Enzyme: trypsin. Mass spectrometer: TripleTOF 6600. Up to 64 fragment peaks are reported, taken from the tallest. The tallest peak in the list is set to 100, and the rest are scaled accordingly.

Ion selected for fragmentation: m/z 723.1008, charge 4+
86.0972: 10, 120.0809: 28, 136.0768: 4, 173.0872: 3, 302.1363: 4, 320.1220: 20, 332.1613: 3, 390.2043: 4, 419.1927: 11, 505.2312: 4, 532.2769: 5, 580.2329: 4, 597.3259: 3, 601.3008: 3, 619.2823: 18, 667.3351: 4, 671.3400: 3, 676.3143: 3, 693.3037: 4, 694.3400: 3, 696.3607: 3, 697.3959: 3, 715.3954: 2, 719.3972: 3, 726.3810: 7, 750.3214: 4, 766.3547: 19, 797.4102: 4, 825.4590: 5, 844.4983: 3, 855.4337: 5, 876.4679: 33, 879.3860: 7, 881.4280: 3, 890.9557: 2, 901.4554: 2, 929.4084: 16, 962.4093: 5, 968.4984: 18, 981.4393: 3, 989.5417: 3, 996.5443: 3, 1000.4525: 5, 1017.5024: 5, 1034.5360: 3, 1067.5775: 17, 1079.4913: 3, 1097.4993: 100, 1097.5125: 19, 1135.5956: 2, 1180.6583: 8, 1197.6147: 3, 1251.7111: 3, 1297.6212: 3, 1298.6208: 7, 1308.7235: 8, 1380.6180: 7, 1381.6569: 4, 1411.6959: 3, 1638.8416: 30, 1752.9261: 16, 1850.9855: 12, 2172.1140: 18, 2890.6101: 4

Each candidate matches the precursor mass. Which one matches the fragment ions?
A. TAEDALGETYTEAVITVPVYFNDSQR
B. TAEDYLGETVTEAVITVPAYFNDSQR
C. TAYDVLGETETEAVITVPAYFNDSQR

The answer is B.

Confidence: very high
Fragment ions: 86.0972 immonium L/I | 120.0809 immonium F | 136.0768 immonium Y | 302.1363 b3 | 332.1613 internal PAY | 390.2043 y3 | 505.2312 y4 | 580.2329 b5 | 619.2823 y5 | 693.3037 b6 | 750.3214 b7 | 766.3547 y6 | 855.4337 y15^2+ | 879.3860 b8 | 929.4084 y7 | 962.4093 b9-H2O | 1000.4525 y8 | 1079.4913 b10 | 1097.4993 y9 | 1297.6212 y11 | 1380.6180 b13
Likely co-fragmented peptide: DGFVLSDGAGALVLEELEHAK [z=3] - 320.1220 b3 | 419.1927 b4 | 532.2769 b5 | 726.3810 y6 | 1067.5775 y9 | 1180.6583 y10 | 1308.7235 y12 | 1638.8416 y16 | 1850.9855 y18